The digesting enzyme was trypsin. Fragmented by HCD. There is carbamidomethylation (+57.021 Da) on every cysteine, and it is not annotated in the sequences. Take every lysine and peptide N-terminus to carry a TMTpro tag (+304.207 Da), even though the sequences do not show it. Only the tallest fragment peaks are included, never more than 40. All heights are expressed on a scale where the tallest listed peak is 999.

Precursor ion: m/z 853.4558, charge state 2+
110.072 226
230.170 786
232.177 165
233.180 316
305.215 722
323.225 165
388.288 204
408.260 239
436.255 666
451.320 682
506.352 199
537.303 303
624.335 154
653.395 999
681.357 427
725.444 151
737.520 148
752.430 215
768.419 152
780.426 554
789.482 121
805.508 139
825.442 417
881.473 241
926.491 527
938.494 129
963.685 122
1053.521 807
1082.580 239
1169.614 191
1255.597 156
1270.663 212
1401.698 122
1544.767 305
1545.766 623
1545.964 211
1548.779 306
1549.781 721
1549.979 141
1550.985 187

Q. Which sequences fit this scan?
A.
#1 MTSGVTGDW(ox)K | 90%

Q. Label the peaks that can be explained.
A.
* 451.320 = y1
* 653.395 = y2
* 768.419 = y3
* 825.442 = y4
* 926.491 = y5
* 1082.580 = y7
* 1169.614 = y8
* 1270.663 = y9
* 436.255 = b1
* 537.303 = b2
* 624.335 = b3
* 681.357 = b4
* 780.426 = b5
* 881.473 = b6
* 938.494 = b7
* 1053.521 = b8
* 1255.597 = b9
* 408.260 = a1
* 752.430 = a5
* 305.215 = intact tag

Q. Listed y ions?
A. y1, y2, y3, y4, y5, y7, y8 and y9.

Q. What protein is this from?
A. NADH-ubiquinone oxidoreductase 75 kDa subunit, mitochondrial (NDUFS1, P28331, Homo sapiens), residues 502 to 511.

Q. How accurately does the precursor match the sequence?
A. The theoretical m/z is 853.4574, which gives an error of -1.8 ppm.

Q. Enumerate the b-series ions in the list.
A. b1, b2, b3, b4, b5, b6, b7, b8 and b9.